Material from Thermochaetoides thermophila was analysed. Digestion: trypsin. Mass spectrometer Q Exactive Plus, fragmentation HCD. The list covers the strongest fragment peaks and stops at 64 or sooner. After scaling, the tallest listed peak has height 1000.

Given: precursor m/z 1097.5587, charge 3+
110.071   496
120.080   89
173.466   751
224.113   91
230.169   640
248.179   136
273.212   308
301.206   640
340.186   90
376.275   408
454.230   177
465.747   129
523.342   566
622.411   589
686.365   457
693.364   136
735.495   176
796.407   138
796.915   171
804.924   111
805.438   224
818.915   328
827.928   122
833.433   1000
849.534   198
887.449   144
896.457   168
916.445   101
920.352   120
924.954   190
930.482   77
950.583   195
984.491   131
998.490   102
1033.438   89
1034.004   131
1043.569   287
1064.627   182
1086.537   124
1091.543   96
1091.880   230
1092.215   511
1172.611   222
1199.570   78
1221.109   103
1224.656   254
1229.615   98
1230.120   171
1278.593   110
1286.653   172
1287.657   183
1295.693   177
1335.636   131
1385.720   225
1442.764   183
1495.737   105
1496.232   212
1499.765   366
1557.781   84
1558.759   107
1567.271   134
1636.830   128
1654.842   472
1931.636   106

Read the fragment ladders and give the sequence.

The precursor m/z of 1097.5587 at charge 3+ translates to a neutral mass of 3289.654 Da.

y ladder, starting at 19.018 for water plus a proton, read from the C-terminus:
y1 376.275: +357.257 = K(+229.16)
y2 523.342: +147.067 = F
y3 622.411: +99.069 = V
y4 735.495: +113.084 = L/I
y5 849.534: +114.039 = N
y6 950.583: +101.049 = T
y7 1064.627: +114.044 = N
y8 1224.656: +160.029 = C(+57.02)
y9 1295.693: +71.037 = A
y10 1442.764: +147.071 = F
y11 1557.781: +115.017 = D
y12 1654.842: +97.061 = P
The whole peptide (MH+) lies 1635.82 above the last y ion, matching residues left unassigned

Start at 1.007 (a proton) and follow the b series from the N-terminus:
b1 301.206: +300.199 = A with the terminal +229.16
b ion 686.365: +385.159 = residues left unassigned
b ion 833.433: +147.068 = F
b ion 930.482: +97.049 = P
b ion 1043.569: +113.087 = L/I
b ion 1172.611: +129.042 = E
b ion 1286.653: +114.042 = N
b ion 1385.720: +99.067 = V
b ion 1499.765: +114.045 = N
b ion 1636.830: +137.065 = H

Putting the steps together: (+229.16)-A{385.159}FPLENVNHPDFAC(+57.02)NTNLVFK(+229.16). This is not a full sequence. Read L as L or I.

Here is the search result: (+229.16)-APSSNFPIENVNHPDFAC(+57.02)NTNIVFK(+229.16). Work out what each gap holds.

385.159 = PSSN (calculated 385.160)
Its calculated mass is 3289.660 Da, and the precursor gives 3289.654.

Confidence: 0.99
Peak assignments:
* 110.071 = immonium H
* 120.080 = immonium F
* 230.169 = tag ion
* 273.212 = a1
* 301.206 = b1
* 340.186 = internal-PIE
* 376.275 = y1
* 454.230 = internal-PIEN
* 523.342 = y2
* 622.411 = y3
* 686.365 = b5
* 735.495 = y4
* 805.438 = a6
* 818.915 = b13^2
* 827.928 = y12^2
* 833.433 = b6
* 849.534 = y5
* 887.449 = y13-H2O^2
* 896.457 = y13^2
* 916.445 = b15-NH3^2
* 924.954 = b15^2
* 930.482 = b7
* 950.583 = y6
* 998.490 = b16^2
* 1034.004 = b17^2
* 1043.569 = b8
* 1064.627 = y7
* 1091.880 = parent-NH3^3
* 1092.215 = parent-NH3^3+i
* 1172.611 = b9
* 1221.109 = y19-NH3^2
* 1224.656 = y8
* 1229.615 = y19^2
* 1230.120 = y19^2+i
* 1278.593 = b21^2
* 1286.653 = b10
* 1287.657 = b10+i
* 1295.693 = y9
* 1385.720 = b11
* 1442.764 = y10
* 1495.737 = y24^2
* 1496.232 = y24^2+i
* 1499.765 = b12
* 1557.781 = y11
* 1636.830 = b13
* 1654.842 = y12